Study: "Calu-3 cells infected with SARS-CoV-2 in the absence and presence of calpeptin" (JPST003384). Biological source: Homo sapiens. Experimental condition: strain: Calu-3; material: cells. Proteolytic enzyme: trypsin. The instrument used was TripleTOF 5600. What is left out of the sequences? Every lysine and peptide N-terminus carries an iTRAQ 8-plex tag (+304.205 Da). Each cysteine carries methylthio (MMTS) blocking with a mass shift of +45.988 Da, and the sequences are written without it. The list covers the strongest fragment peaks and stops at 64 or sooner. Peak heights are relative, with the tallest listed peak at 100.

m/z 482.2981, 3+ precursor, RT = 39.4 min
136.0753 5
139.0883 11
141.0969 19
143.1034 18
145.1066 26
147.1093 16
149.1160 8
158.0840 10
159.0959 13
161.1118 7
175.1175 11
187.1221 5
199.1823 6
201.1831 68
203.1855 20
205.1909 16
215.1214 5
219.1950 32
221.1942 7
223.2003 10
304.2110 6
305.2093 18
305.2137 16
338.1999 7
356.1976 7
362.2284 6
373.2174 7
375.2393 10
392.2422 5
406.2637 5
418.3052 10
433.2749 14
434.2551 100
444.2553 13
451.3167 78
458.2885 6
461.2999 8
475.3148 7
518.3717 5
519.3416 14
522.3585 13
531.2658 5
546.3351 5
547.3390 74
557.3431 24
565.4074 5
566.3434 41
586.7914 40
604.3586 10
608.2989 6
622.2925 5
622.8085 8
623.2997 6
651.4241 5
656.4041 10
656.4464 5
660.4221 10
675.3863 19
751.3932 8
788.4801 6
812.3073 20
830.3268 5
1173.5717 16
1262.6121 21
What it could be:
#1 EIGALLQQLR (secure)
Mods: only the fixed ones
Formula: C57[13C]7H113N18[15N]O18
Intensity explained: 25%
Cleavages seen: 6 of 9
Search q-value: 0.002
Protein match: CCA tRNA nucleotidyltransferase 1, mitochondrial (TRNT1, Q96Q11)
Protein positions: 403-412
Organism: Homo sapiens
Identified fragments:
136.0753 5 unassigned
139.0883 11 unassigned
141.0969 19 unassigned
143.1034 18 unassigned
145.1066 26 unassigned
147.1093 16 unassigned
149.1160 8 unassigned
158.0840 10 unassigned
159.0959 13 unassigned
161.1118 7 unassigned
175.1175 11 y1
187.1221 5 unassigned
199.1823 6 unassigned
201.1831 68 unassigned
203.1855 20 unassigned
205.1909 16 unassigned
215.1214 5 unassigned
219.1950 32 unassigned
221.1942 7 unassigned
223.2003 10 unassigned
304.2110 6 unassigned
305.2093 18 unassigned
305.2137 16 whole tag
338.1999 7 unassigned
356.1976 7 unassigned
362.2284 6 unassigned
373.2174 7 unassigned
375.2393 10 unassigned
392.2422 5 unassigned
406.2637 5 a1
418.3052 10 unassigned
433.2749 14 unassigned
434.2551 100 b1
444.2553 13 unassigned
451.3167 78 unassigned
458.2885 6 unassigned
461.2999 8 unassigned
475.3148 7 unassigned
518.3717 5 unassigned
519.3416 14 a2
522.3585 13 unassigned
531.2658 5 unassigned
546.3351 5 unassigned
547.3390 74 b2
557.3431 24 unassigned
565.4074 5 unassigned
566.3434 41 unassigned
586.7914 40 unassigned
604.3586 10 b3
608.2989 6 unassigned
622.2925 5 unassigned
622.8085 8 unassigned
623.2997 6 unassigned
651.4241 5 unassigned
656.4041 10 unassigned
656.4464 5 unassigned
660.4221 10 unassigned
675.3863 19 b4
751.3932 8 unassigned
788.4801 6 b5
812.3073 20 unassigned
830.3268 5 unassigned
1173.5717 16 unassigned
1262.6121 21 unassigned
Another precursor seems to contribute: ATQALVLAPTR/3 at m/z 482.30, with 373.2174 [y3], 444.2553 [y4], 557.3431 [y5], 656.4041 [y6]